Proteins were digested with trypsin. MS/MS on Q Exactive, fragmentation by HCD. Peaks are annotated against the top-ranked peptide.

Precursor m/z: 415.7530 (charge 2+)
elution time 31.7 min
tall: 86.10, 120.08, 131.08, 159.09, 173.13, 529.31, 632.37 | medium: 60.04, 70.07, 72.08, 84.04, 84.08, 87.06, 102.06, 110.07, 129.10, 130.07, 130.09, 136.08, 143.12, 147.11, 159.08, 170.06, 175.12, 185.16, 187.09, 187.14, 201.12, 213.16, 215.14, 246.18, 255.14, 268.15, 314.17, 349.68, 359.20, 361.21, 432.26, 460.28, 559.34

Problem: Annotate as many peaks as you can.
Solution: 147.11 = y_1, 246.18 = y_2, 361.21 = y_3, 460.28 = y_4, 559.34 = y_5, 159.08 = b_2, 129.10 = y_1-H2O, 130.09 = y_1-NH3, 60.04 = a_1, 131.08 = a_2, 314.17 = internal VVD, 72.08 = Imm-V, 84.08 = Imm-K-NH3, 86.10 = Imm-L/I

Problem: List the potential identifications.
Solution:
#1 SALVVDVK, high, 99%

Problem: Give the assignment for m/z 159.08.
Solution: m/z 159.08, ion b_2, the first 2 residues (SA), charge 1+.

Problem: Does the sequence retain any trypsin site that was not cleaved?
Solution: Zero missed sites.